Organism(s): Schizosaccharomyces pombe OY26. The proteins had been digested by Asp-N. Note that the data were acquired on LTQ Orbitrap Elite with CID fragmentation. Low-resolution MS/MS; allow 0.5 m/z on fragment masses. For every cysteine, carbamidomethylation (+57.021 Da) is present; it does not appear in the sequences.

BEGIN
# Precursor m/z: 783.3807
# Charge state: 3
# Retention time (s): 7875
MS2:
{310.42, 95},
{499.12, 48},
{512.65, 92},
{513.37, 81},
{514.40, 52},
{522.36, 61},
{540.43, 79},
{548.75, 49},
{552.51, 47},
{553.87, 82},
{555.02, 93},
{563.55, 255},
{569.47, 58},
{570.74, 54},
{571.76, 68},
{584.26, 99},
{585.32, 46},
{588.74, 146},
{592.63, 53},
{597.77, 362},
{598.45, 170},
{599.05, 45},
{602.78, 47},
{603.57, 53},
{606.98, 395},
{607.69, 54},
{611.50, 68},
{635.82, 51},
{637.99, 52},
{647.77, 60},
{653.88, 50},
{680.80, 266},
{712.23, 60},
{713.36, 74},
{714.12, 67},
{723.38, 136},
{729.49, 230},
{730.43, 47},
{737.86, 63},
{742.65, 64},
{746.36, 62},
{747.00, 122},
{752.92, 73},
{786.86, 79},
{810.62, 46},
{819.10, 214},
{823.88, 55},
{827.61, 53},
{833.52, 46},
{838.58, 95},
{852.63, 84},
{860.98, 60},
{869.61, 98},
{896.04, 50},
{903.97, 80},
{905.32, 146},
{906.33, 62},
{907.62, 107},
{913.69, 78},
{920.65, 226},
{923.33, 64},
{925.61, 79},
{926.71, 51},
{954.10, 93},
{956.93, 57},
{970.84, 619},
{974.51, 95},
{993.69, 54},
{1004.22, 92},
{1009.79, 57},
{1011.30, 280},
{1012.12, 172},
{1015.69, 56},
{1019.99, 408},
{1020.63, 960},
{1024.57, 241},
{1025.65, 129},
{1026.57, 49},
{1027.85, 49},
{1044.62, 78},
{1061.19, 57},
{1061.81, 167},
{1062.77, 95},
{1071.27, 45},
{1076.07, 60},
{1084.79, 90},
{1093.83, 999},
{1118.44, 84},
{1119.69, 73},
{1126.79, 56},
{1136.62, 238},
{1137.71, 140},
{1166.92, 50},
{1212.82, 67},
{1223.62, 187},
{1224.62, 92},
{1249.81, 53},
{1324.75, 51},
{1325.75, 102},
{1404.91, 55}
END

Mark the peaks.
310.42 = y3, 512.65 = b10^2+, 522.36 = y5-H2O, 540.43 = y5, 563.55 = b11^2+, 597.77 = b12-H2O^2+, 606.98 = b12^2+, 611.50 = y6, 712.23 = y7, 819.10 = b16^2+, 869.61 = b17^2+, 905.32 = b18^2+, 925.61 = b9, 926.71 = b9 isotope, 970.84 = b19^2+, 1011.30 = b20-H2O^2+, 1019.99 = b20^2+, 1024.57 = b10 or y20^2+, 1084.79 = b21-H2O^2+, 1093.83 = b21^2+, 1136.62 = y11, 1137.71 = y11 isotope, 1223.62 = y12, 1224.62 = y12 isotope, 1324.75 = y13

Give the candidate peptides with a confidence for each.
1. DANPATHAFVTSPDIVTAMVFSG (99%)

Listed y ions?
y3, y5, y6, y7, y11, y12 and y13.

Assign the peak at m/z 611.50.
The m/z 611.50 peak is y6, meaning the last 6 residues (AMVFSG), charge 1+.